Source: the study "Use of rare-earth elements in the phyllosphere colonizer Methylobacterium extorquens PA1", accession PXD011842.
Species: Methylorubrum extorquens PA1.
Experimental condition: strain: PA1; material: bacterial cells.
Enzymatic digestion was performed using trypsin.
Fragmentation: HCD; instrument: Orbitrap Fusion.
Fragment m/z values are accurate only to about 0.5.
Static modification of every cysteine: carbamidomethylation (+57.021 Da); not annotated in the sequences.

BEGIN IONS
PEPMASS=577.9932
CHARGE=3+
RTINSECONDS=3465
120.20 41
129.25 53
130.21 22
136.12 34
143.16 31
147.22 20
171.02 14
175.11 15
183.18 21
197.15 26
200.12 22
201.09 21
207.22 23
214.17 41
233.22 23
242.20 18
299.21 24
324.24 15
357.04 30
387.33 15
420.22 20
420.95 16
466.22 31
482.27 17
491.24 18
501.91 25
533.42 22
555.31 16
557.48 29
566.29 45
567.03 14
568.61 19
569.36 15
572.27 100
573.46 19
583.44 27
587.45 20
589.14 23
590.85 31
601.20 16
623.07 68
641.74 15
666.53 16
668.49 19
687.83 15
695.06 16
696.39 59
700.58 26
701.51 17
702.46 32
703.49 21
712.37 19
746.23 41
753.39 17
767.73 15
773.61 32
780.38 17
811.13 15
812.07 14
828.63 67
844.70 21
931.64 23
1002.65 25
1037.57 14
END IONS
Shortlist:
  QIVFIEASAALQKGEK, firm, 99%
Elemental formula: C78H130N20O24 | Calculated mass: 1730.9567 Da | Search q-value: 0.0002 | Observed mass: 1730.958 Da | Order not fixed by the main ion series: Q1-I2, L11-K13, G14-E15
Annotated peaks: F immonium = 120.20 | y1-H2O = 129.25 | y1 = 147.22 | a2 = 214.17 | b2 = 242.20 | b3-NH3 = 324.24 | y7^2 = 387.33 | y9^2 = 466.22 | y10^2 = 501.91 | y11^2 = 566.29 | b5-H2O = 583.44 | y12^2 = 623.07 | y13^2 = 696.39 | b13^2 = 700.58 | y6 = 702.46 | b6-H2O = 712.37 | y14^2 = 746.23 | y7 = 773.61 | y8 = 844.70 | y9 = 931.64 | y10 = 1002.65